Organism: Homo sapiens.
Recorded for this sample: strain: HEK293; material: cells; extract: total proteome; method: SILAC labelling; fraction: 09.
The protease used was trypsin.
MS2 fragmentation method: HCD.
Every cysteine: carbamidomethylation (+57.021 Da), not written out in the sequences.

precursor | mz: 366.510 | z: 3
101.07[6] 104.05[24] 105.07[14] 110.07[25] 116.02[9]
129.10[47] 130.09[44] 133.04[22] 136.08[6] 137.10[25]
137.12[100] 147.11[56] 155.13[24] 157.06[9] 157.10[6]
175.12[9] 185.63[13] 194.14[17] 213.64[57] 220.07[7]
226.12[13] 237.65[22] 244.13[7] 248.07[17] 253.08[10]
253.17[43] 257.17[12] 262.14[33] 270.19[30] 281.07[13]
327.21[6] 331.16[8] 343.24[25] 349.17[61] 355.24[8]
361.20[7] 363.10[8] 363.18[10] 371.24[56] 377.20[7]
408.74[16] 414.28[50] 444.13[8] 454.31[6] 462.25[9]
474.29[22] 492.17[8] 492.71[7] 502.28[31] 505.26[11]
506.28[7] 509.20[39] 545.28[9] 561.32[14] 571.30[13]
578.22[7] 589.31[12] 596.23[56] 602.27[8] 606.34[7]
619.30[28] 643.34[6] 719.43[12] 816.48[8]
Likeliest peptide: LRTMSCSDK (strong)
Modified residues: only the fixed ones
Calculated monoisotopic mass: 1096.5005 Da
Bond coverage: 8 of 8
Species: Homo sapiens
Residues the ladder does not order: none
Fragment matches: {"imm(M)": 104.05, "y1-H2O": 129.10, "y1-NH3": 130.09, "imm(C(cam))": 133.04, "y1": 147.11, "internal SC-CO": 220.07, "y2-H2O": 244.13, "internal SC": 248.07, "b2-NH3": 253.17, "y2": 262.14, "b2": 270.19, "y3-H2O": 331.16, "a3": 343.24, "y3": 349.17, "internal CSD": 363.10, "b3": 371.24, "a4": 474.29, "y4-NH3": 492.17, "y8 2+": 492.71, "b4": 502.28, "y4": 509.20, "a5": 561.32, "b5-H2O": 571.30, "y5-H2O": 578.22, "b5": 589.31, "y5": 596.23}